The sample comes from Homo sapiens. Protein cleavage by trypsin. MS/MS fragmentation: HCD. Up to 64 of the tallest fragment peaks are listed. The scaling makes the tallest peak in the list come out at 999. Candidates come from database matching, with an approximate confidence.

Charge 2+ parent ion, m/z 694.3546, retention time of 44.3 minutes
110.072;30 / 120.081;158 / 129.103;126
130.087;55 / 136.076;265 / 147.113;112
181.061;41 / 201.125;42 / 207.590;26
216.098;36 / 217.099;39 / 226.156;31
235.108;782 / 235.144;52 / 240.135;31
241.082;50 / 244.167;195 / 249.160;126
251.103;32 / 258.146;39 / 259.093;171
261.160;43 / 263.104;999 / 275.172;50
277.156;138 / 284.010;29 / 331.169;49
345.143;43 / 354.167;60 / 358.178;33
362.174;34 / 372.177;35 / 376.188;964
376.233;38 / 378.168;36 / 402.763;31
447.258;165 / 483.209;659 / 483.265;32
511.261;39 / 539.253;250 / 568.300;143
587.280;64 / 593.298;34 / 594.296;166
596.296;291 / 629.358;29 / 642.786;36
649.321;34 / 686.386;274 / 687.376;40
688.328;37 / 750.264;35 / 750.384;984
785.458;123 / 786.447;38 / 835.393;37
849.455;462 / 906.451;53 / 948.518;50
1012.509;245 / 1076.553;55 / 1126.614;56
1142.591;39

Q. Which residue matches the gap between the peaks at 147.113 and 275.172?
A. The observed gap, 128.059, agrees with the residue mass of glutamine (Q), 128.059.

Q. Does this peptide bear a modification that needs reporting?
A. Modified: yes (oxidation on M8).

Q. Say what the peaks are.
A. imm(F) at 120.081 | y1-H2O+ at 129.103 | y1-NH3+ at 130.087 | imm(Y) at 136.076 | y1+ at 147.113 | a2+ at 235.108 | internal LY-CO at 249.160 | y2-NH3+ at 258.146 | internal FL at 261.160 | b2+ at 263.104 | y2+ at 275.172 | internal LY at 277.156 | b3-H2O+ at 358.178 | b3+ at 376.188 | y4+ at 447.258 | a4+ at 511.261 | b4+ at 539.253 | y5+ at 594.296 | y7-CH4SO+ at 686.386 | y7+ at 750.384 | y8-CH4SO+ at 785.458 | y8+ at 849.455 | y9-CH4SO+ at 948.518 | y9+ at 1012.509

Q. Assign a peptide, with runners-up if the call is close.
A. DFLYVGVM[+15.9949]TAQK (prob. 99%)

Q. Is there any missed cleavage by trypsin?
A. No missed sites.

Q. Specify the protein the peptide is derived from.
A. Chondroitin sulfate synthase 3 (CHSY3, Q70JA7), residues 171 to 182.